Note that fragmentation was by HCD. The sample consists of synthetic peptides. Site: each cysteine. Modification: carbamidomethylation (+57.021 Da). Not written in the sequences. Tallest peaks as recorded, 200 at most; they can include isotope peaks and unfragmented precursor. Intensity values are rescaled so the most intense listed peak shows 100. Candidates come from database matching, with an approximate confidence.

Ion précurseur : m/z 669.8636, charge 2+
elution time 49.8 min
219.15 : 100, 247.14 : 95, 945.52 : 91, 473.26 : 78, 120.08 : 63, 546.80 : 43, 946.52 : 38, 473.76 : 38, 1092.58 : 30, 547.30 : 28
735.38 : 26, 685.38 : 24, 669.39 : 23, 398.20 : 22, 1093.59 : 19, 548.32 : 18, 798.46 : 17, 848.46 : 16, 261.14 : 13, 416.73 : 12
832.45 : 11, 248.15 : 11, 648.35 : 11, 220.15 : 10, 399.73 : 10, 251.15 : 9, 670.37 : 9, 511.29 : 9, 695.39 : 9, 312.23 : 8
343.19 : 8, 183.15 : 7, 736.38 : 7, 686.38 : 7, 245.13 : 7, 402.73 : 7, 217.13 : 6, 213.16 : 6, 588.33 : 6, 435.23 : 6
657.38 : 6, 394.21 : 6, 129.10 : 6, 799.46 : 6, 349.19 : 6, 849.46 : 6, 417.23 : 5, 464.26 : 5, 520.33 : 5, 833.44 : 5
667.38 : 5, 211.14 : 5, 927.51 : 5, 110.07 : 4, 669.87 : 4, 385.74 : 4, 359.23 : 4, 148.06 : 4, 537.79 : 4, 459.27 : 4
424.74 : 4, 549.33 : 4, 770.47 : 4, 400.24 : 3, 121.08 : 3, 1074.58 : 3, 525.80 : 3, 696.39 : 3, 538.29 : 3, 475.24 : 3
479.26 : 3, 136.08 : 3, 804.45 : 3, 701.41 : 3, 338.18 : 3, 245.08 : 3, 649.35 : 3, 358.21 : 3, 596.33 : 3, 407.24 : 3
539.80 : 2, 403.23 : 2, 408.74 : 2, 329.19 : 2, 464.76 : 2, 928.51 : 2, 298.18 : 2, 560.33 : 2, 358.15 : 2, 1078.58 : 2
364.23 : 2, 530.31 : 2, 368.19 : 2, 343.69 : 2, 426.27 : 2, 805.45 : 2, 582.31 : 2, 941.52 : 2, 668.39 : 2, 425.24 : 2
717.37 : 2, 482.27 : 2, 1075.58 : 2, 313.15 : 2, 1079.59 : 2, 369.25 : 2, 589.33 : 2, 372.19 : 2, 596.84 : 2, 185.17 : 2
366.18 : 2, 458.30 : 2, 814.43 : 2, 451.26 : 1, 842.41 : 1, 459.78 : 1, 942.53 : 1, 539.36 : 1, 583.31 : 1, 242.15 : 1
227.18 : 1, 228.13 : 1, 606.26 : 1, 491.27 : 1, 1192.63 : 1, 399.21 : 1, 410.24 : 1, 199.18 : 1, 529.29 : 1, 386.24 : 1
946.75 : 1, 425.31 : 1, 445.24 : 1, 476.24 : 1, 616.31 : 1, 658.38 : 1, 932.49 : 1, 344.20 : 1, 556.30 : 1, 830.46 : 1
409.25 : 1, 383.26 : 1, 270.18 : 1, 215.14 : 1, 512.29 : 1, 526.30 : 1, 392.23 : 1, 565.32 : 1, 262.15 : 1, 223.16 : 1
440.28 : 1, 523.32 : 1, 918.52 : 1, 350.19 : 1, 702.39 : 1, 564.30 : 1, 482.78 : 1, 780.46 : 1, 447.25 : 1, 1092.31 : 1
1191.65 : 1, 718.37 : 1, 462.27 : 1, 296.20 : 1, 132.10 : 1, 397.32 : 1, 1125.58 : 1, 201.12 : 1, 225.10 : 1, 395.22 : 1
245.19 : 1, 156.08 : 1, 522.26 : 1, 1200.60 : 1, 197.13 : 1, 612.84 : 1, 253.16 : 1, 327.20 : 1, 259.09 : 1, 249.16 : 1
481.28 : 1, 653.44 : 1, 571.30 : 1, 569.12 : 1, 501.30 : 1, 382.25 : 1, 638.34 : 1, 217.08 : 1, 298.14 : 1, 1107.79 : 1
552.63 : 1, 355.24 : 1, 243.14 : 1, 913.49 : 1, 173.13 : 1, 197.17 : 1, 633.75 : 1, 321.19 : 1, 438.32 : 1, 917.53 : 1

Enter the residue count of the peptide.
The peptide is 11 residues long.

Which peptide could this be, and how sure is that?
FVFPLSHLHLE [99%]

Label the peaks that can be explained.
110.07	imm. H
120.08	imm. F
121.08	imm. F isotope
148.06	y1
173.13	internal-LS-28
183.15	internal-PL-28
201.12	internal-LS
211.14	internal-PL
217.13	internal-FP-28
219.15	a2
220.15	a2 isotope
223.16	internal-HL-28
225.10	internal-SH
243.14	y2-18
245.13	internal-FP
247.14	b2
248.15	b2 isotope
251.15	internal-HL
261.14	y2
262.15	y2 isotope
298.18	internal-PLS
338.18	internal-LSH
344.20	internal-VFP
358.21	internal-FPL
364.23	internal-LHL
368.19	y6(2+)
394.21	b3
395.22	b3 isotope
398.20	y3
399.21	y3 isotope
424.74	y7(2+)
425.24	y7(2+) isotope
435.23	internal-PLSH
445.24	internal-FPLS
451.26	internal-LSHL
464.26	y8-18(2+)
464.76	y8-18(2+) isotope
473.26	y8(2+)
473.76	y8(2+) isotope
475.24	internal-SHLH
476.24	internal-SHLH isotope
511.29	y4
512.29	y4 isotope
537.79	y9-18(2+)
538.29	y9-18(2+) isotope
539.80	b9(2+)
546.80	y9(2+)
547.30	y9(2+) isotope
548.32	internal-PLSHL
596.33	b10(2+)
596.84	b10(2+) isotope
648.35	y5
649.35	y5 isotope
669.87	prec(2+)
685.38	internal-PLSHLH
686.38	internal-PLSHLH isotope
717.37	y6-18
718.37	y6-18 isotope
735.38	y6
736.38	y6 isotope
848.46	y7
849.46	y7 isotope
927.51	y8-18
928.51	y8-18 isotope
941.52	b8
942.53	b8 isotope
945.52	y8
946.52	y8 isotope
1074.58	y9-18
1075.58	y9-18 isotope
1078.58	b9
1092.58	y9
1093.59	y9 isotope

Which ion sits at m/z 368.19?
The ion at m/z 368.19 is y6(2+), corresponding to the last 6 residues (SHLHLE), charge 2+.

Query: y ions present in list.
y1, y2, y3, y4, y5, y6, y7, y8 and y9.